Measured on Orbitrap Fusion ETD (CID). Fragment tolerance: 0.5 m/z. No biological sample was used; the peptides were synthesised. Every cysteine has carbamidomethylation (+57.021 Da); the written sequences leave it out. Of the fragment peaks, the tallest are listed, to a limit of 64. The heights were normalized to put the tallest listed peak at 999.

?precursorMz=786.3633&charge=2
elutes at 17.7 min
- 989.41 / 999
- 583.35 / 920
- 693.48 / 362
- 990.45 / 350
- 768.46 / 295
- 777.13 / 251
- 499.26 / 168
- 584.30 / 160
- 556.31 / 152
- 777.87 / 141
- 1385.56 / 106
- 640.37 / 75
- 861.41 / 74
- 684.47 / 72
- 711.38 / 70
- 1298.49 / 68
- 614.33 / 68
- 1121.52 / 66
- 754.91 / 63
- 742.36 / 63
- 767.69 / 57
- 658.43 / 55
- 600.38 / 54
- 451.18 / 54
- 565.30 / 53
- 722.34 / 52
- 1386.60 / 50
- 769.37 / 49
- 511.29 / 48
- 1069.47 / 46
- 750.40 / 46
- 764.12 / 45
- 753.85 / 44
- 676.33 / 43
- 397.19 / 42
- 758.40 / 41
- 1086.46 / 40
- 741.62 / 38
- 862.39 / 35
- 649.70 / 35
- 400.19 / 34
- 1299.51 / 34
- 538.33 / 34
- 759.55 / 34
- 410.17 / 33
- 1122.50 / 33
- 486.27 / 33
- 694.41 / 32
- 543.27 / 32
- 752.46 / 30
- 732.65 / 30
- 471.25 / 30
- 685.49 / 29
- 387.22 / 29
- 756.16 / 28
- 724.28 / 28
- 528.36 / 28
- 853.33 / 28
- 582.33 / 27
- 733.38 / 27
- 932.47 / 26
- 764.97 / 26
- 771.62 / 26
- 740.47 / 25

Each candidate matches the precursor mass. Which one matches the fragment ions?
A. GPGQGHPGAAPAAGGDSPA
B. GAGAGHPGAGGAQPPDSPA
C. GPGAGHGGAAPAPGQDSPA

Best fit: B
Looking at matched b and y ions, we get 10 for A, 18 for B and 10 for C.

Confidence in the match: secure, 99%
Ion assignments:
  486.27 y5
  583.35 y6
  711.38 y7
  1121.52 y13
  722.34 y17++
  451.18 b6
  676.33 b9
  733.38 b10
  861.41 b12
  989.41 b13
  1086.46 b14
  1385.56 b17
  693.48 b17++
  565.30 y6-H2O
  1069.47 b14-NH3
  777.13 precursor-H2O++
  584.30 y6 iso1
  862.39 b12 iso1
  990.45 b13 iso1
  1122.50 y13 iso1